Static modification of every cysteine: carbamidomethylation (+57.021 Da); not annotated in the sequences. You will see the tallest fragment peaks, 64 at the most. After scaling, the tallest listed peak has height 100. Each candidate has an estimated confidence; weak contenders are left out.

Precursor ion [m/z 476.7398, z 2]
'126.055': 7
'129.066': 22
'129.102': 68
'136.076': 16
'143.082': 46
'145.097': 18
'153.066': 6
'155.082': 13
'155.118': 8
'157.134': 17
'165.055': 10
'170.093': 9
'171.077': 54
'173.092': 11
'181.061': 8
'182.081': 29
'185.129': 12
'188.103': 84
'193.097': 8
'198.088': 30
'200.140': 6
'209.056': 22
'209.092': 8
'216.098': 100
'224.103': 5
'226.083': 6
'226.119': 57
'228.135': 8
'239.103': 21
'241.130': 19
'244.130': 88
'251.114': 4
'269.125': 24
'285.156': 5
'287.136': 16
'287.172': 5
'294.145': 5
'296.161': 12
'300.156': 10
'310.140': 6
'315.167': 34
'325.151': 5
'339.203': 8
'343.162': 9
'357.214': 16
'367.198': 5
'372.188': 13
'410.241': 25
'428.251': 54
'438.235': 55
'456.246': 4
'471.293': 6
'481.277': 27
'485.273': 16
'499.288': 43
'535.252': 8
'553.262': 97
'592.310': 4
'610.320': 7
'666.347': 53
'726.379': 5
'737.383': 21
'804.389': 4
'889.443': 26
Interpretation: NTAIDKAGY
Chance of being right: 0.99
Runners-up: nothing close
Mods: none; Monoisotopic mass: 951.4662 Da; Precursor mass error: -1.2 ppm; Share of listed intensity explained: 47%; Bond coverage: 7 of 8; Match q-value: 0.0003; Protein match: Enolase (enol-1, Q27527); Protein positions: 228-236; Observed mass: 951.465 Da; Residues the ladder does not order: N1-T2
Matched peaks:
136.08  imm. Y
182.08  y(1)
188.10  a(2)
198.09  b(2)-18
216.10  b(2)
239.10  y(2)
269.13  b(3)-18
287.14  b(3)
300.16  AID internal
310.14  y(3)
315.17  DKA internal
357.21  IDK internal
372.19  DKAG internal
428.25  AIDK internal
438.24  y(4)
535.25  y(5)-18
553.26  y(5)
666.35  y(6)
737.38  y(7)

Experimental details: Sample organism: Caenorhabditis elegans. Conditions of this sample: strain: syp-4::ha(ie29); gfp::cosa-1(meIs8); genotype: HA-tagged SYP-4, GFP-tagged COSA-1; material: meiotic nuclei from germline; time: young adult (48 hours after L1); medium: peptone-enriched nematode growth medium with E. coli OP50; treatment: bait: anti-HA antibody (SYP-4::HA); extract: anti-HA immunoprecipitation, in-gel digestion. The protease used was chymotrypsin.